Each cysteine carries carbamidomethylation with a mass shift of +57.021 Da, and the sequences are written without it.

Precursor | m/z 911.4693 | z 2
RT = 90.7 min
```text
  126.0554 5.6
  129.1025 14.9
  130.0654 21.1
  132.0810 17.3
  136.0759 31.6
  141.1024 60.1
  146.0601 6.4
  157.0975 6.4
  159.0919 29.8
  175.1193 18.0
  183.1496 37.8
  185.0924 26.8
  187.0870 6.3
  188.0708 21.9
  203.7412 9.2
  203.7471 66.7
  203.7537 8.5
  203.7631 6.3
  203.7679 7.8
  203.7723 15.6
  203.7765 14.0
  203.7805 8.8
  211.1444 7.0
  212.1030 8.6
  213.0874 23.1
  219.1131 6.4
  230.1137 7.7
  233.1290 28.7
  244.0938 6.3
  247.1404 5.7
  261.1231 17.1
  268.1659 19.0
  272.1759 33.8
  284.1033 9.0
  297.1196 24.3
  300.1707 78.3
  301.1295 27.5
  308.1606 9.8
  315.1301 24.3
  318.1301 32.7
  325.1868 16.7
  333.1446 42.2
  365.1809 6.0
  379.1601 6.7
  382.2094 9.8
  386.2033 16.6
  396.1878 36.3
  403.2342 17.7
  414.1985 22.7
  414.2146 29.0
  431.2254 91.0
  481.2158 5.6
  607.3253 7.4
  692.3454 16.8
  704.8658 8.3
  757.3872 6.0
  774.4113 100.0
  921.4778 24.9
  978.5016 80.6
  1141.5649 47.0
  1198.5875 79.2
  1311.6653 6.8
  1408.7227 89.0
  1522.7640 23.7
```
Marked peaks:
- immonium Y, 136.0759
- PS-CO internal, 157.0975
- immonium W, 159.0919
- y1, 175.1193
- PL-CO internal, 183.1496
- PS internal, 185.0924
- PL internal, 211.1444
- NP internal, 212.1030
- PLG internal, 268.1659
- a2, 272.1759
- b2, 300.1707
- WN internal, 301.1295
- NPL internal, 325.1868
- NPLG internal, 382.2094
- b3, 414.2146
- b5-NH3, 607.3253
- y13 2+, 704.8658
- y7-NH3, 757.3872
- y7, 774.4113
- y8, 921.4778
- y9, 978.5016
- y10, 1141.5649
- y11, 1198.5875
- y12, 1311.6653
- y13, 1408.7227
- y14, 1522.7640
Best match: IWNPLGYGFPSSSIQR - 99%
Mods: none; Formula: C85H124N22O23; Calculated mass: 1820.9210 Da; Error: +1.7 ppm; Bond coverage: 9 of 15; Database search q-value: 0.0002

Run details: The proteins were cleaved with trypsin. Which instrument? Q Exactive.